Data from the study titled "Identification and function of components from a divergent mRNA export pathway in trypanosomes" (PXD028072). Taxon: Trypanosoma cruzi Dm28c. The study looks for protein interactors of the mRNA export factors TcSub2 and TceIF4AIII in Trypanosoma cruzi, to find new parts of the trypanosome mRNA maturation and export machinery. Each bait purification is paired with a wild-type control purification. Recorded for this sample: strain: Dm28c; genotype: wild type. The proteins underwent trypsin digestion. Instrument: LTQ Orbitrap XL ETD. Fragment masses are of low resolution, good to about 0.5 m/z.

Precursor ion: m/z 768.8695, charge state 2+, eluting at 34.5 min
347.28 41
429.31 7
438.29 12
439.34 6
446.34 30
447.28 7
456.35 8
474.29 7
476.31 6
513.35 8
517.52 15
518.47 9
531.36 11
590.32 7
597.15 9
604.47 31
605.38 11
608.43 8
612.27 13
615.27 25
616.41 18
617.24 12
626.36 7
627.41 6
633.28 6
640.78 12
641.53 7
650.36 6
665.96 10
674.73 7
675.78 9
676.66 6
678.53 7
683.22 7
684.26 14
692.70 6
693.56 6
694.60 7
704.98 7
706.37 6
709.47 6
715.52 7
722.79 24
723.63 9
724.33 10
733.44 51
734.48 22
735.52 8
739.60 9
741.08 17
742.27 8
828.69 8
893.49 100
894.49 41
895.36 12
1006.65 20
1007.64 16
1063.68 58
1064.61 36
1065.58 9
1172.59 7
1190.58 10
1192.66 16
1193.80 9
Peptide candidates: {"IGSSEGLC(+57.02)ESAVATR": "confident"}
Modified residues: carbamidomethylation on C8 | Error: -0.3 ppm | Share of listed intensity explained: 61% | Protein match: Putative NUP-1 protein (C4B63_9g272, A0A2V2VSZ9) | Measured neutral mass: 1535.724 Da
Fragment assignments:
y3	347.28
y4-NH3	429.31
y4	446.34
b5-H2O	456.35
b5	474.29
b6-H2O	513.35
y5	517.52
b6	531.36
y11++	597.15
y6	604.47
y6 isotope	605.38
b7-H2O	626.36
y7-H2O	715.52
y7	733.44
y7 isotope	734.48
y8	893.49
y8 isotope	894.49
y9	1006.65
y9 isotope	1007.64
y10	1063.68
y10 isotope	1064.61
b12-H2O	1172.59
b12	1190.58
y11	1192.66
y11 isotope	1193.80